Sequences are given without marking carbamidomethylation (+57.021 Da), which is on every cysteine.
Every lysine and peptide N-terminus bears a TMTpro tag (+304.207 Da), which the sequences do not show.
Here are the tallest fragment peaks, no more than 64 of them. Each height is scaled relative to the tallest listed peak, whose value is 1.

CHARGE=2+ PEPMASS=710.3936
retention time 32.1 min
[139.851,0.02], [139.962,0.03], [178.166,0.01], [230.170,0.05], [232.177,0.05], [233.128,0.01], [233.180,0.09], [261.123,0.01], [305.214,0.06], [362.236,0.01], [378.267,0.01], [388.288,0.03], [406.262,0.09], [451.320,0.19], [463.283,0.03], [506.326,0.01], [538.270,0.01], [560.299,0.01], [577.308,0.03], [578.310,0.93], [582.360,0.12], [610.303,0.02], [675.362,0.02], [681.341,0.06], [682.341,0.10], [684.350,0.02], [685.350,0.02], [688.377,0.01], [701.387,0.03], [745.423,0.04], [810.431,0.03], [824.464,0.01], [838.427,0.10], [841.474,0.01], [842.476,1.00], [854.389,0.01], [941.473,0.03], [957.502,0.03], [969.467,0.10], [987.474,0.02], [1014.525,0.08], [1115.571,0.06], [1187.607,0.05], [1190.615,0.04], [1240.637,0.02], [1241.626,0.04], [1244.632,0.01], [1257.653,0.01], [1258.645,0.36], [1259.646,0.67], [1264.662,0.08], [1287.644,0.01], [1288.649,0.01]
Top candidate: TGDPYMK 0.99
Chemical formula: C51[13C]14H104N10[15N]4O18S | Matched intensity: 60% | Cleavages seen: 6 of 6 | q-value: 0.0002 | Order not shown by the fragments: none
Peaks accounted for: {"233.128": "internal PY-CO", "261.123": "internal PY", "305.214": "intact tag", "378.267": "a1", "406.262": "b1", "451.320": "y1", "463.283": "b2", "560.299": "b3-H2O", "578.310": "b3", "582.360": "y2", "675.362": "b4", "701.387": "prec-H2O 2+", "745.423": "y3", "810.431": "a5", "824.464": "y4-H2O", "838.427": "b5", "842.476": "y4", "941.473": "a6", "957.502": "y5", "969.467": "b6", "1014.525": "y6"}

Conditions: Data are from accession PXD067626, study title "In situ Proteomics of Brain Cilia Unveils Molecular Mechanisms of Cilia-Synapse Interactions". Biological source: Mus musculus. Digestion of the proteins employed trypsin. The data were collected using HCD fragmentation.